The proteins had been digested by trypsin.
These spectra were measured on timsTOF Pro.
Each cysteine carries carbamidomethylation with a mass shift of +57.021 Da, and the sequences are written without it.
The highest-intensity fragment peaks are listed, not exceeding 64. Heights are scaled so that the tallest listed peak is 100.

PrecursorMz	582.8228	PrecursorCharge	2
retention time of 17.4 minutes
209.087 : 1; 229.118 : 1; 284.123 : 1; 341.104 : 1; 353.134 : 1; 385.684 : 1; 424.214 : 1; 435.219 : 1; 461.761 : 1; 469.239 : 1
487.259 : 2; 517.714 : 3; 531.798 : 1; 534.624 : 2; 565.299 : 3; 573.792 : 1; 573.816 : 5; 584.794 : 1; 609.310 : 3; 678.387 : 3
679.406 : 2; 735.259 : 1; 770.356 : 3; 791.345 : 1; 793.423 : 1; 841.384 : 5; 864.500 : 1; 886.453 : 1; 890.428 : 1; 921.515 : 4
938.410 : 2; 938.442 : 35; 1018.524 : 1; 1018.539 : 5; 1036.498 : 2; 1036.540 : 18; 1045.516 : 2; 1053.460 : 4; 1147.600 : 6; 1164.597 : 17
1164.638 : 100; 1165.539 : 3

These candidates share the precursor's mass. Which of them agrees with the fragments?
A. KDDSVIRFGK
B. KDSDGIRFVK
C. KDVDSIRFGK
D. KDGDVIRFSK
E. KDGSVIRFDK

KDGSVIRFDK (E). Per candidate, the matched b and y ions number 3 for A, 3 for B, 3 for C, 4 for D and 7 for E.

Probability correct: 0.99
Identified fragments:
ion	m/z
y4+	565.299
y5+	678.387
y7+	864.500
y8+	921.515
y9+	1036.540
b5+	487.259
b9+	1018.539
b3-NH3+	284.123
b5-H2O+	469.239
precursor-H2O++	573.816
precursor+	1164.638